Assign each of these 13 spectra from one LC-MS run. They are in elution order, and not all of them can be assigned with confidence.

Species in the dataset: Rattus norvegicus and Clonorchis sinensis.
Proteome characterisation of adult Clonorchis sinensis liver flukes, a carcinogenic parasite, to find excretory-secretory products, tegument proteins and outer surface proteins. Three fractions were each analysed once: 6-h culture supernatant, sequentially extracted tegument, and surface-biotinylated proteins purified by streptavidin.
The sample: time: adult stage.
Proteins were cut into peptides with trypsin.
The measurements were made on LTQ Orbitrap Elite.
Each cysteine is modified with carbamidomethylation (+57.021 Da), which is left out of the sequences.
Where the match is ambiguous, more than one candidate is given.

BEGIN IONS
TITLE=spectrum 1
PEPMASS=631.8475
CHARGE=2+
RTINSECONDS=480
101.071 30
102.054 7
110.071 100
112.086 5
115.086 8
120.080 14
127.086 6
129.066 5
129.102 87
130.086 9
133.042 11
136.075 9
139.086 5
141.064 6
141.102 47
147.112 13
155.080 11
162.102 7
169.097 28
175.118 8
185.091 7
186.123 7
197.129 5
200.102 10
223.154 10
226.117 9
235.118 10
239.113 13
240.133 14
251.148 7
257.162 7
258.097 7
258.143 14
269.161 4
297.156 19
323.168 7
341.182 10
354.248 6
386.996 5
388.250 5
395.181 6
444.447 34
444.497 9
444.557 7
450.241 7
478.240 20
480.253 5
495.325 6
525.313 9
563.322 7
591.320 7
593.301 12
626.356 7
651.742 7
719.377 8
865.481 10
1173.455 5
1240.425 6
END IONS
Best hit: PAQTPAATHIQK
Reliability: 99%
Measured neutral mass: 1261.680 Da
Stretches of unproven order: P1-A2, P5-A7, I10-Q11
Matched peaks:
m/z 147.112: y1
m/z 388.250: y3
m/z 525.313: y4
m/z 626.356: y5
m/z 865.481: y8
m/z 169.097: b2
m/z 297.156: b3
m/z 129.102: y1-H2O
m/z 130.086: y1-NH3
m/z 257.162: y2-H2O
m/z 258.143: y2-NH3
m/z 141.102: a2
m/z 269.161: a3
m/z 240.133: int PAA
m/z 341.182: int TPAA
m/z 478.240: int PAATH
m/z 480.253: int THIQ
m/z 591.320: int PAATHI
m/z 101.071: immonium Q
m/z 110.071: immonium H

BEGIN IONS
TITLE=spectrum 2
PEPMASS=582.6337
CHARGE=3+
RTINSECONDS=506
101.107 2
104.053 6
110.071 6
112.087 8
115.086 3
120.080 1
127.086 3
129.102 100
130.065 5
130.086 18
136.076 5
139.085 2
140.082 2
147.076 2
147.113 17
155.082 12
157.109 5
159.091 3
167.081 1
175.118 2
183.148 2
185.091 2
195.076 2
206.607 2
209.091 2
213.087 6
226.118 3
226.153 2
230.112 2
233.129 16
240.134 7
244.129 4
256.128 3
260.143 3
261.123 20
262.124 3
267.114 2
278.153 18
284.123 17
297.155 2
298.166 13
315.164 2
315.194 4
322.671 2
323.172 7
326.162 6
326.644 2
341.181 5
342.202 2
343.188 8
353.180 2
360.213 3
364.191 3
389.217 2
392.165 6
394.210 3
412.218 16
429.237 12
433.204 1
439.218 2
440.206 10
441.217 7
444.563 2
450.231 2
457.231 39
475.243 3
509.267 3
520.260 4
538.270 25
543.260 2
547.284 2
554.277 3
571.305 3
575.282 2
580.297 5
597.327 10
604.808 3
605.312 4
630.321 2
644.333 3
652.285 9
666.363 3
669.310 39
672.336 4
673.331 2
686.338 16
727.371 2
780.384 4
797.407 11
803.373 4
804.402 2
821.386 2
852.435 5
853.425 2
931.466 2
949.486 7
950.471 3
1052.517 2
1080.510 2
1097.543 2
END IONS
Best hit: RWNPDKPGEKPYMK
Reliability: 99%
Measured neutral mass: 1744.879 Da
Stretches of unproven order: R1-W2, G8-E9
Matched peaks:
m/z 147.113: y1
m/z 278.153: y2
m/z 441.217: y3
m/z 538.270: y4
m/z 666.363: y5
m/z 852.435: y7
m/z 949.486: y8
m/z 475.243: y8++
m/z 343.188: b2
m/z 457.231: b3
m/z 554.277: b4
m/z 669.310: b5
m/z 797.407: b6
m/z 1080.510: b9
m/z 604.808: b10++
m/z 129.102: y1-H2O
m/z 130.086: y1-NH3
m/z 260.143: y2-H2O
m/z 261.123: y2-NH3
m/z 520.260: y4-H2O
m/z 931.466: y8-H2O
m/z 326.162: b2-NH3
m/z 439.218: b3-H2O
m/z 440.206: b3-NH3
m/z 652.285: b5-NH3
m/z 326.644: b5-NH3++
m/z 780.384: b6-NH3
m/z 644.333: b11-H2O++
m/z 315.194: a2
m/z 429.237: a3
m/z 127.086: int PG-CO
m/z 155.082: int PG
m/z 185.091: int PD-CO
m/z 213.087: int PD
m/z 226.153: int KP
m/z 244.129: int DK
m/z 284.123: int PGE
m/z 297.155: int GEK-H2O
m/z 315.164: int GEK
m/z 341.181: int PDK
m/z 389.217: int KPY
m/z 392.165: int PYM
m/z 412.218: int KPGE
m/z 672.336: int PGEKPY
m/z 101.107: immonium K
m/z 104.053: immonium M
m/z 112.087: immonium R-NH3
m/z 136.076: immonium Y
m/z 159.091: immonium W
m/z 605.312: b10++ iso1

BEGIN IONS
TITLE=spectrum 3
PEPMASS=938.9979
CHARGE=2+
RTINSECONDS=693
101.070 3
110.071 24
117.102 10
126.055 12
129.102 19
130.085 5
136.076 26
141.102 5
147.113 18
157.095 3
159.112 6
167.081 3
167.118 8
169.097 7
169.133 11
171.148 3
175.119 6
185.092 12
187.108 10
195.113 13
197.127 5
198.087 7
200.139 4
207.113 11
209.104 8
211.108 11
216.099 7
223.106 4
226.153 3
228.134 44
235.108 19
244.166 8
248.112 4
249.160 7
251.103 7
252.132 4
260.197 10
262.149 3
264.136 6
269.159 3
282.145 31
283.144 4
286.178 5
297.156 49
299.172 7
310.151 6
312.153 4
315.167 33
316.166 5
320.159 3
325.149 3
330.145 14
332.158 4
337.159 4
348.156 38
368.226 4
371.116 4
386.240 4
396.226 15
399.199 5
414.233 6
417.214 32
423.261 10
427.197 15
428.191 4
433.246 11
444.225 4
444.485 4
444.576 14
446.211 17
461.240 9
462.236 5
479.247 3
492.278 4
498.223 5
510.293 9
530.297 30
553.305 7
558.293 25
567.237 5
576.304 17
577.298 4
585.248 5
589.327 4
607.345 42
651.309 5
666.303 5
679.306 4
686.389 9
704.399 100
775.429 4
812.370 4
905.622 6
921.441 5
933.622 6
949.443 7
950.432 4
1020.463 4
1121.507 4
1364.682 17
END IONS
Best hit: VQSVVPVDDASVQHATPK
Reliability: 70%
Measured neutral mass: 1875.981 Da
Matched peaks:
m/z 147.113: y1
m/z 244.166: y2
m/z 553.305: y5
m/z 1364.682: y13
m/z 228.134: b2
m/z 315.167: b3
m/z 414.233: b4
m/z 129.102: y1-H2O
m/z 130.085: y1-NH3
m/z 226.153: y2-H2O
m/z 461.240: y9-NH3++
m/z 211.108: b2-NH3
m/z 297.156: b3-H2O
m/z 396.226: b4-H2O
m/z 200.139: a2
m/z 386.240: a4
m/z 286.178: int SVV
m/z 310.151: int HAT
m/z 312.153: int PVD
m/z 498.223: int PVDDA
m/z 585.248: int PVDDAS
m/z 101.070: immonium Q
m/z 110.071: immonium H

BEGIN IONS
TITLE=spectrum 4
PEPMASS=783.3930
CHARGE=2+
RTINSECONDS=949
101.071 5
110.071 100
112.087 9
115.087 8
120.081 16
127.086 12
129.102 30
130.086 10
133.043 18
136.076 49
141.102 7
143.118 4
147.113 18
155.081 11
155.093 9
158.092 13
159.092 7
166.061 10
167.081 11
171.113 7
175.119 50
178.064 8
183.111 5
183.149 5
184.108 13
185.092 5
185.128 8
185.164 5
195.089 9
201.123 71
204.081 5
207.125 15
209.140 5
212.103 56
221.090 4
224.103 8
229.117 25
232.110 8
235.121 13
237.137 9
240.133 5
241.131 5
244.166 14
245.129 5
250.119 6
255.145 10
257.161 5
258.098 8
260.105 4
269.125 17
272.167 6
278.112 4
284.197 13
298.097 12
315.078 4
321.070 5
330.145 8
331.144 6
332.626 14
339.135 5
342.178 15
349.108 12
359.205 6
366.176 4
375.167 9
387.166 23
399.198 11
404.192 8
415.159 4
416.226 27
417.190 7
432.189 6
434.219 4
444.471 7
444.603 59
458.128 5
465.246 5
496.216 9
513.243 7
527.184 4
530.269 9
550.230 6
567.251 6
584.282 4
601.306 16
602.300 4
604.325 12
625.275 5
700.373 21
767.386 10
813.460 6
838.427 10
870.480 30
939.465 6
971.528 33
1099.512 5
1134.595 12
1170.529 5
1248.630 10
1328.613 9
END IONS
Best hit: YGPNYTGIVANGPSR
Reliability: 99%
Measured neutral mass: 1564.771 Da
Stretches of unproven order: Y1-G2, P13-S14
Matched peaks:
m/z 175.119: y1
m/z 359.205: y3
m/z 416.226: y4
m/z 530.269: y5
m/z 601.306: y6
m/z 700.373: y7
m/z 813.460: y8
m/z 870.480: y9
m/z 971.528: y10
m/z 1134.595: y11
m/z 1248.630: y12
m/z 221.090: b2
m/z 432.189: b4
m/z 158.092: y1-NH3
m/z 342.178: y3-NH3
m/z 399.198: y4-NH3
m/z 513.243: y5-NH3
m/z 584.282: y6-NH3
m/z 415.159: b4-NH3
m/z 404.192: a4
m/z 269.125: int GPN
m/z 284.197: int IVA
m/z 375.167: int PNY
m/z 112.087: immonium R-NH3
m/z 136.076: immonium Y

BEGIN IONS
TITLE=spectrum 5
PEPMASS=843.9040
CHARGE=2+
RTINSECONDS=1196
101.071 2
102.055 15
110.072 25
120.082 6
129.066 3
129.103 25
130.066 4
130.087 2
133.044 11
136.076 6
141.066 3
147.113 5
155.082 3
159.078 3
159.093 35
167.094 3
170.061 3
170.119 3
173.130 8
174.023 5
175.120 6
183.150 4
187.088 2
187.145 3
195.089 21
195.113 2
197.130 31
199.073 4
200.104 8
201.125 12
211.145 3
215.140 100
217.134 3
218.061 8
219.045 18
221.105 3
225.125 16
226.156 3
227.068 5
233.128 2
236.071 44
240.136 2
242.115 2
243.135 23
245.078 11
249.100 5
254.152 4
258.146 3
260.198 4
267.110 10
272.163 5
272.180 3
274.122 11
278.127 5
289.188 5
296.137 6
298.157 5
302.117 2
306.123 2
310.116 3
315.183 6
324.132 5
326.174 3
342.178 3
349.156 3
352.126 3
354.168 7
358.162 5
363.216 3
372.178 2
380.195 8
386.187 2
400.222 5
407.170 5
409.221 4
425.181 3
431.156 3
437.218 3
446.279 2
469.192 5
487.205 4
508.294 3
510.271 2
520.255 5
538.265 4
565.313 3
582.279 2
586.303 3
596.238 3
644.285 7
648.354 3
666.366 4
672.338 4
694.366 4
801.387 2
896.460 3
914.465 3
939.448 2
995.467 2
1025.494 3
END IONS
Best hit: ELEDWKLEHGTICG
Reliability: 99%
Measured neutral mass: 1685.793 Da
Stretches of unproven order: E1-L2, W5-K6, H9-T11, C13-G14
Matched peaks:
m/z 236.071: y2
m/z 349.156: y3
m/z 644.285: y6
m/z 243.135: b2
m/z 372.178: b3
m/z 487.205: b4
m/z 801.387: b6
m/z 914.465: b7
m/z 218.061: y2-H2O
m/z 225.125: b2-H2O
m/z 354.168: b3-H2O
m/z 469.192: b4-H2O
m/z 896.460: b7-H2O
m/z 1025.494: b8-H2O
m/z 582.279: b9-NH3++
m/z 102.055: a1
m/z 215.140: a2
m/z 141.066: int GT-H2O
m/z 159.078: int GT
m/z 167.094: int HG-CO
m/z 195.089: int HG
m/z 227.068: int ED-H2O
m/z 245.078: int ED
m/z 249.100: int EH-H2O
m/z 254.152: int GTI-H2O
m/z 267.110: int EH
m/z 272.163: int GTI
m/z 274.122: int IC
m/z 278.127: int HGT-H2O
m/z 296.137: int HGT
m/z 302.117: int DW
m/z 306.123: int EHG-H2O
m/z 315.183: int WK
m/z 324.132: int EHG
m/z 358.162: int LED
m/z 380.195: int LEH
m/z 409.221: int HGTI
m/z 425.181: int EHGT
m/z 431.156: int EDW
m/z 437.218: int LEHG
m/z 508.294: int KLEH
m/z 110.072: immonium H
m/z 133.044: immonium C(cam)
m/z 159.093: immonium W

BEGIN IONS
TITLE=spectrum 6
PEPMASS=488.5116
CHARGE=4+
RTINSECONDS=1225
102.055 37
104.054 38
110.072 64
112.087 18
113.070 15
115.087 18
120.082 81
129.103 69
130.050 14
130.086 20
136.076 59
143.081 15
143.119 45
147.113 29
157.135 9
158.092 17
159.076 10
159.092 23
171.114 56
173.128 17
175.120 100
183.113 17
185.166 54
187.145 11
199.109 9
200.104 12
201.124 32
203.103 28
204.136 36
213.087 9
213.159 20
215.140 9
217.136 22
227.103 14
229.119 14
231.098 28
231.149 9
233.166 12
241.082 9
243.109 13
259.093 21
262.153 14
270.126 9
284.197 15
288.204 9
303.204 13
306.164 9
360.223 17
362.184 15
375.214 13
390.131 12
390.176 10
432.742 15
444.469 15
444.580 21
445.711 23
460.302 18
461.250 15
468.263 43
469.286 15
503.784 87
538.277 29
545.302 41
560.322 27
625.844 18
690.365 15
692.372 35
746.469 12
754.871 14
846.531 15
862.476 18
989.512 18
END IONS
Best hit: LVTEEEMIAAGLRPHER
Reliability: 99%
Measured neutral mass: 1950.017 Da
Stretches of unproven order: L1-V2, T3-E4, G11-R13, P14-E16
Matched peaks:
m/z 175.120: y1
m/z 538.277: y4
m/z 432.742: y7++
m/z 468.263: y8++
m/z 503.784: y9++
m/z 560.322: y10++
m/z 625.844: y11++
m/z 690.365: y12++
m/z 754.871: y13++
m/z 213.159: b2
m/z 158.092: y1-NH3
m/z 989.512: y9-NH3
m/z 185.166: a2
m/z 200.104: int AAG
m/z 390.131: int EEM
m/z 102.055: immonium E
m/z 104.054: immonium M
m/z 110.072: immonium H
m/z 112.087: immonium R-NH3

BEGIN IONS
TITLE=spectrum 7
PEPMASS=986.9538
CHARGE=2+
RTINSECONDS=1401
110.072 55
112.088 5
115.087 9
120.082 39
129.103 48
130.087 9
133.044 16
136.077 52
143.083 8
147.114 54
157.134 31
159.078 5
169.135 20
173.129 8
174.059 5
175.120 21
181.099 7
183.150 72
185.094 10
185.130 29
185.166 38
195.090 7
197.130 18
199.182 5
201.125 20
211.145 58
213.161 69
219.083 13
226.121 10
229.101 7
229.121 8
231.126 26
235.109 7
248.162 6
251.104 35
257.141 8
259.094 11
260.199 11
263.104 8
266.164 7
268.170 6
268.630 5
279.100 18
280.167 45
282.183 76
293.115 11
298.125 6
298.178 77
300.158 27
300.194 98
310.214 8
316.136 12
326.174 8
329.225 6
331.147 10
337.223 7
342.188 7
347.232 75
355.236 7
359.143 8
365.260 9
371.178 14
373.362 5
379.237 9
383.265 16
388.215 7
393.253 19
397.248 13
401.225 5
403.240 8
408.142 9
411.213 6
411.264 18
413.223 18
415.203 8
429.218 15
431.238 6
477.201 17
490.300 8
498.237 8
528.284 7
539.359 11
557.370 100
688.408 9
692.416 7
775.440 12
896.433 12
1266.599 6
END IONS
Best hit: ALDYEDPICPTYDATTK
Reliability: 60%
Measured neutral mass: 1971.893 Da
Matched peaks:
m/z 147.114: y1
m/z 248.162: y2
m/z 896.433: y8
m/z 1266.599: y11
m/z 185.130: b2
m/z 300.158: b3
m/z 129.103: y1-H2O
m/z 130.087: y1-NH3
m/z 157.134: a2
m/z 133.044: immonium C(cam)
m/z 136.077: immonium Y

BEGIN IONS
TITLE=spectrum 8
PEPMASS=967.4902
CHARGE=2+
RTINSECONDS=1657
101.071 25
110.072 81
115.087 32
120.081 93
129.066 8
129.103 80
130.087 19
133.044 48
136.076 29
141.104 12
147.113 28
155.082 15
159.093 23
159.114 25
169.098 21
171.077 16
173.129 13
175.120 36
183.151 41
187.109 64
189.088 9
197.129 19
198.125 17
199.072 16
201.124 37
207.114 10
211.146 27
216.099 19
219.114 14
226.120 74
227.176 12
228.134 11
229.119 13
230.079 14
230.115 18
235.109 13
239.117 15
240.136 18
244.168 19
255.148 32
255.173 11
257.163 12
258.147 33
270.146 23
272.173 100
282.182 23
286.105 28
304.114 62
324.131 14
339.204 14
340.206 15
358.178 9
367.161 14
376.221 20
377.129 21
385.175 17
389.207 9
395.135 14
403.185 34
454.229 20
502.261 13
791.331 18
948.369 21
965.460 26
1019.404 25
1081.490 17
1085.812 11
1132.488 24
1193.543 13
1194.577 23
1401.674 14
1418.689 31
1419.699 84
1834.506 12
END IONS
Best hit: VSTDIPQLDFSTQTEPR
Reliability: 90%
Measured neutral mass: 1932.966 Da
Stretches of unproven order: V1-S2, T3-D4, P6-D9, F10-Q13, T14-E15
Matched peaks:
m/z 175.120: y1
m/z 272.173: y2
m/z 502.261: y4
m/z 965.460: y8
m/z 1418.689: y12
m/z 187.109: b2
m/z 403.185: b4
m/z 255.148: y2-NH3
m/z 1401.674: y12-NH3
m/z 169.098: b2-H2O
m/z 270.146: b3-H2O
m/z 385.175: b4-H2O
m/z 159.114: a2
m/z 286.105: int STD-H2O
m/z 304.114: int STD
m/z 339.204: int IPQ
m/z 454.229: int DIPQ
m/z 101.071: immonium Q
m/z 120.081: immonium F

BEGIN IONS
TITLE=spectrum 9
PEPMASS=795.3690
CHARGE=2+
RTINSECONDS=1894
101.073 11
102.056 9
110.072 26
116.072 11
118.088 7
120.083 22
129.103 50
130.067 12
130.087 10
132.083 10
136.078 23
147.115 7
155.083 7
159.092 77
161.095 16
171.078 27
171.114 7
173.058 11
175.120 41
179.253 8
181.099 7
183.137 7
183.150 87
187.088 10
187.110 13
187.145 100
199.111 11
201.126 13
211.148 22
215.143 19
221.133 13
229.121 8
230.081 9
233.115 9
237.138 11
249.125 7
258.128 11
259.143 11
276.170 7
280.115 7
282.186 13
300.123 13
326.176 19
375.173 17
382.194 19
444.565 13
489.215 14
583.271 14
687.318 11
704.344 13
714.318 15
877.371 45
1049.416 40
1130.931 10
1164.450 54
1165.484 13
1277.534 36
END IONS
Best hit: TIPLDGDYMCFTR as its M+1 isotope
Reliability: 99%
Measured neutral mass: 1588.723 Da (M+1 peak)
Stretches of unproven order: T1-I2, G6-D7, C10-F11
Matched peaks:
m/z 175.120: y1
m/z 276.170: y2
m/z 583.271: y4
m/z 714.318: y5
m/z 877.371: y6
m/z 1049.416: y8
m/z 1164.450: y9
m/z 1277.534: y10
m/z 215.143: b2
m/z 259.143: y2-NH3
m/z 187.145: a2
m/z 120.083: immonium F
m/z 136.078: immonium Y

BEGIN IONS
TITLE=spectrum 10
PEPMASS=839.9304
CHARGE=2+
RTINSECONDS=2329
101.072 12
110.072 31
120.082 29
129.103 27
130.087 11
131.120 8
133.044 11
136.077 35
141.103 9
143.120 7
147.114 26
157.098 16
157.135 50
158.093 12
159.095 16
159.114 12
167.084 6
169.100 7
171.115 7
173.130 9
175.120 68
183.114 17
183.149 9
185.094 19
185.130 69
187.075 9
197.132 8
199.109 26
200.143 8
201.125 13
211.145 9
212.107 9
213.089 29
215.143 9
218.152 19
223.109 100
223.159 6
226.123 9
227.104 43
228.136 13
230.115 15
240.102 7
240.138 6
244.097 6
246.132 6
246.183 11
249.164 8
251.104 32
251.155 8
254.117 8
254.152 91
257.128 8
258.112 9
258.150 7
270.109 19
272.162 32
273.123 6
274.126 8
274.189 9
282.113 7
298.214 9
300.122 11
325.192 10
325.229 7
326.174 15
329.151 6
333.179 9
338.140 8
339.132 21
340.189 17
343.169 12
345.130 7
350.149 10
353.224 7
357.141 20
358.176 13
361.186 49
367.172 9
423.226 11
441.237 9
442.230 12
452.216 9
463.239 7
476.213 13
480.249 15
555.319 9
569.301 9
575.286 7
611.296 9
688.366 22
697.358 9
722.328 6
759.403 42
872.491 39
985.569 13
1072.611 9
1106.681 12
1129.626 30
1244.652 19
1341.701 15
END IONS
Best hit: SYSPDGSLLALVDADR
Reliability: 99%
Measured neutral mass: 1677.846 Da
Stretches of unproven order: S1-Y2, A14-D15
Matched peaks:
m/z 175.120: y1
m/z 361.186: y3
m/z 476.213: y4
m/z 575.286: y5
m/z 688.366: y6
m/z 759.403: y7
m/z 872.491: y8
m/z 985.569: y9
m/z 1072.611: y10
m/z 1129.626: y11
m/z 1244.652: y12
m/z 1341.701: y13
m/z 251.104: b2
m/z 338.140: b3
m/z 158.093: y1-NH3
m/z 273.123: y2-NH3
m/z 343.169: y3-H2O
m/z 223.109: a2
m/z 270.109: int PDG
m/z 298.214: int LLA
m/z 300.122: int SPD
m/z 357.141: int SPDG
m/z 136.077: immonium Y

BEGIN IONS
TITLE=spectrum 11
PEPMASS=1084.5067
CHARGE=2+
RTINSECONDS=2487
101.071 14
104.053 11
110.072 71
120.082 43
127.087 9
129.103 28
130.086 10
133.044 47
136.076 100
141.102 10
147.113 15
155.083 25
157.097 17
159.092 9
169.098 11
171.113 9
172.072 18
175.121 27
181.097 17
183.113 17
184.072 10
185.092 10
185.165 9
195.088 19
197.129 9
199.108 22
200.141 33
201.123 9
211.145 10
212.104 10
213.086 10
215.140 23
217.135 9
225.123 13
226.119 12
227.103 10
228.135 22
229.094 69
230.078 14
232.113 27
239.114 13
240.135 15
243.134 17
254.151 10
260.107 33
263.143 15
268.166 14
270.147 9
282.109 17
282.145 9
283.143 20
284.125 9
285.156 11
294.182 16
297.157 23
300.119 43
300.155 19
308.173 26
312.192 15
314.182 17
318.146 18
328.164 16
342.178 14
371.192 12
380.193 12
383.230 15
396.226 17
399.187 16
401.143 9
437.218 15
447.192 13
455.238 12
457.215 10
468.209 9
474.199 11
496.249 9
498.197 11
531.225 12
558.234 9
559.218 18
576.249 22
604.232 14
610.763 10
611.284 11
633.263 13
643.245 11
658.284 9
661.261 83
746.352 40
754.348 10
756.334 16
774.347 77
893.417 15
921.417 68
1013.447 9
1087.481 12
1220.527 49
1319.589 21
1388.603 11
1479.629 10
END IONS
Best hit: YDSTHGIFPSDVCVVGGNLM
Reliability: 90%
Measured neutral mass: 2166.999 Da
Stretches of unproven order: Y1-H5, P9-D11, V14-N18, L19-M20
Matched peaks:
m/z 263.143: y2
m/z 604.232: b5
m/z 661.261: b6
m/z 774.347: b7
m/z 921.417: b8
m/z 1220.527: b11
m/z 610.763: b11++
m/z 1319.589: b12
m/z 1479.629: b13
m/z 474.199: y5-NH3
m/z 893.417: y17-NH3++
m/z 643.245: b6-H2O
m/z 756.334: b7-H2O
m/z 1087.481: b10-H2O
m/z 633.263: a6
m/z 746.352: a7
m/z 229.094: int GGN
m/z 282.109: int PSD-H2O
m/z 285.156: int GNL
m/z 300.119: int PSD
m/z 308.173: int HGI
m/z 328.164: int VGGN
m/z 342.178: int GGNL
m/z 399.187: int PSDV
m/z 447.192: int FPSD
m/z 559.218: int PSDVC
m/z 658.284: int PSDVCV
m/z 104.053: immonium M
m/z 110.072: immonium H
m/z 120.082: immonium F
m/z 133.044: immonium C(cam)
m/z 136.076: immonium Y

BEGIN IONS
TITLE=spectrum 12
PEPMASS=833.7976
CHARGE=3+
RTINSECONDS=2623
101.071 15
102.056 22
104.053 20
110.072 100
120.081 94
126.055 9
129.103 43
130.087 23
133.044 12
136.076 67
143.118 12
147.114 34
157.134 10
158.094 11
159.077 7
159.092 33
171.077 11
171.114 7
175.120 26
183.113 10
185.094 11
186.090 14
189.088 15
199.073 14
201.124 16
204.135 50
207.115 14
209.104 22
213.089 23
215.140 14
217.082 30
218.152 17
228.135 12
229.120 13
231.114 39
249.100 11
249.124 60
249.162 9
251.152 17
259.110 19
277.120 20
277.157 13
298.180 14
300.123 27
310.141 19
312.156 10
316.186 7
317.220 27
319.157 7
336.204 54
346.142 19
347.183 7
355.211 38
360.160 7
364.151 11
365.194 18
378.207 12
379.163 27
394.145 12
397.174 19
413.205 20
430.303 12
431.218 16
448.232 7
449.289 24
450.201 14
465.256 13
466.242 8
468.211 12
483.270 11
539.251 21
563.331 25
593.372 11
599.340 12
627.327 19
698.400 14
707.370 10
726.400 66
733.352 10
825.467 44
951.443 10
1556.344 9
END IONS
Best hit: VVHLNYVPPN[Deamidated]SAAIDTTLYLIGK
Reliability: 45%
Runners-up: VVHLNYVPPNSAAIDTTLYLIGK as its M+1 isotope 40%
Either deamidation, or the instrument picked a heavier isotope.
Measured neutral mass: 2498.371 Da
Matched peaks (top candidate):
m/z 147.114: y1
m/z 204.135: y2
m/z 317.220: y3
m/z 430.303: y4
m/z 593.372: y5
m/z 336.204: b3
m/z 449.289: b4
m/z 563.331: b5
m/z 726.400: b6
m/z 825.467: b7
m/z 129.103: y1-H2O
m/z 130.087: y1-NH3
m/z 698.400: a6
m/z 300.123: int PN[Deamidated]S
m/z 310.141: int PPN[Deamidated]
m/z 316.186: int TTL
m/z 365.194: int HLN
m/z 378.207: int TLY
m/z 397.174: int PPN[Deamidated]S
m/z 431.218: int IDTT
m/z 468.211: int PPN[Deamidated]SA
m/z 539.251: int PPN[Deamidated]SAA
m/z 110.072: immonium H
m/z 136.076: immonium Y

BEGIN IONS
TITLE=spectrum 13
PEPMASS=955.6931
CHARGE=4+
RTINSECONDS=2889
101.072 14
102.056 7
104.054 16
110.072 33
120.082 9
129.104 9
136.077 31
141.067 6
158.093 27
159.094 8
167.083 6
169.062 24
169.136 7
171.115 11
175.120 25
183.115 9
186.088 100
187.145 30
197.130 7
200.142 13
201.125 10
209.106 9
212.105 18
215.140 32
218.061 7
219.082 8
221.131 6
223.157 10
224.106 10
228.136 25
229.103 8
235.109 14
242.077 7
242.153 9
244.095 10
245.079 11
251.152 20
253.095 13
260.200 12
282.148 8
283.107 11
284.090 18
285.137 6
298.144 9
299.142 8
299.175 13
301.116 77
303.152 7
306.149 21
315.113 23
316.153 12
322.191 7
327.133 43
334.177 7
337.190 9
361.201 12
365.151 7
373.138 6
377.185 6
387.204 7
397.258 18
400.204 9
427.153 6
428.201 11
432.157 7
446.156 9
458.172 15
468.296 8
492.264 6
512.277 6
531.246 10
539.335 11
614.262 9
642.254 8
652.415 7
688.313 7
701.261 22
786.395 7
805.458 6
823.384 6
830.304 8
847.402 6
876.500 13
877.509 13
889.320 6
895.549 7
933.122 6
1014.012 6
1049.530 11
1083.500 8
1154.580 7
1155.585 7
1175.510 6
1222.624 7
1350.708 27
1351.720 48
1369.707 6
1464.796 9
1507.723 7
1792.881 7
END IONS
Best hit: NADMPNDMQDEAVQVAAYAVDHFDM[Oxidation]EKDIAAHLK as its M+1 isotope
Reliability: 65%
Runners-up: NADMPNDM[Oxidation]QDEAVQVAAYAVDHFDMEKDIAAHLK as its M+1 isotope 10%
Same sequence; the site is what is uncertain.
Measured neutral mass: 3818.743 Da (M+1 peak)
Matched peaks (top candidate):
m/z 260.200: y2
m/z 397.258: y3
m/z 468.296: y4
m/z 539.335: y5
m/z 652.415: y6
m/z 895.549: y8
m/z 186.088: b2
m/z 301.116: b3
m/z 432.157: b4
m/z 889.320: b8
m/z 129.104: y1-H2O
m/z 1154.580: y10-NH3
m/z 169.062: b2-NH3
m/z 283.107: b3-H2O
m/z 284.090: b3-NH3
m/z 158.093: a2
m/z 242.153: int VAA
m/z 299.175: int AVQ
m/z 306.149: int AAY
m/z 322.191: int AHL
m/z 327.133: int PND
m/z 334.177: int YAV
m/z 373.138: int QDE
m/z 377.185: int AAYA
m/z 458.172: int DMPN
m/z 701.261: int PNDMQD
m/z 101.072: immonium Q
m/z 102.056: immonium E
m/z 104.054: immonium M
m/z 110.072: immonium H
m/z 120.082: immonium F
m/z 136.077: immonium Y
m/z 1155.585: y10-NH3 iso1